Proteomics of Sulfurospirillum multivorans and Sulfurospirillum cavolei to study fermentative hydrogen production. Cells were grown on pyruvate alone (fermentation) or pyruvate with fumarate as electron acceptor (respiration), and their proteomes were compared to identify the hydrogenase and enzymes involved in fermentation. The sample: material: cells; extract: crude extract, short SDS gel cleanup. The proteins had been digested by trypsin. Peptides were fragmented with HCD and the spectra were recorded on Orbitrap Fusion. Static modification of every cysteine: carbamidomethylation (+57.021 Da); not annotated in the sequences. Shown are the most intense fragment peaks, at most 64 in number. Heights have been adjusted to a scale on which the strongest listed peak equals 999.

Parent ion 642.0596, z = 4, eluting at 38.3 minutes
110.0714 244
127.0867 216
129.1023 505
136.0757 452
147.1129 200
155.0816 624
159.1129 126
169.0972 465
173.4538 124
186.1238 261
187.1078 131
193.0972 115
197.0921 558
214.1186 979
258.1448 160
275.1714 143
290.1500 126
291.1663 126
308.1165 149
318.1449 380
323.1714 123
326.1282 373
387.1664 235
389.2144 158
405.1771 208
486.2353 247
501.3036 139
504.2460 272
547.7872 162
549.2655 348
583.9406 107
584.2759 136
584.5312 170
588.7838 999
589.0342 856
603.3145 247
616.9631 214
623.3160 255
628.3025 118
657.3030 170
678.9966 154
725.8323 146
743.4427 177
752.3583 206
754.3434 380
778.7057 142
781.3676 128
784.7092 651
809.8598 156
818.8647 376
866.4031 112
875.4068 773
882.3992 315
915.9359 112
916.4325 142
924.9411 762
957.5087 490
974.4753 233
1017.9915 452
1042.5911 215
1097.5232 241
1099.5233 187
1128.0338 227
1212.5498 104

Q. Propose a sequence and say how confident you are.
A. VNPGYSVVLEGHTDSKGSDAYNQK, high, 99%

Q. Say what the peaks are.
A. 147.1129 [y1], 275.1714 [y2], 389.2144 [y3], 623.3160 [y5], 882.3992 [y8], 1097.5232 [y10], 549.2655 [y10^2+], 1212.5498 [y11], 657.3030 [y12^2+], 725.8323 [y13^2+], 754.3434 [y14^2+], 818.8647 [y15^2+], 875.4068 [y16^2+], 583.9406 [y16^3+], 924.9411 [y17^2+], 616.9631 [y17^3+], 974.4753 [y18^2+], 1017.9915 [y19^2+], 678.9966 [y19^3+], 1099.5233 [y20^2+], 1128.0338 [y21^2+], 752.3583 [y21^3+], 784.7092 [y22^3+], 588.7838 [y22^4+], 214.1186 [b2], 129.1023 [y1-H2O], 258.1448 [y2-NH3], 809.8598 [y15-H2O^2+], 866.4031 [y16-H2O^2+], 915.9359 [y17-H2O^2+], 916.4325 [y17-NH3^2+], 197.0921 [b2-NH3], 186.1238 [a2], 127.0867 [internal PG-CO], 155.0816 [internal PG], 159.1129 [internal SV-CO], 169.0972 [internal SV-H2O], 187.1078 [internal SV], 318.1449 [internal PGY], 405.1771 [internal PGYS], 504.2460 [internal PGYSV], 603.3145 [internal PGYSVV], 110.0714 [imm(H)], 136.0757 [imm(Y)], 584.2759 [y16^3+ M+1], 589.0342 [y22^4+ M+1]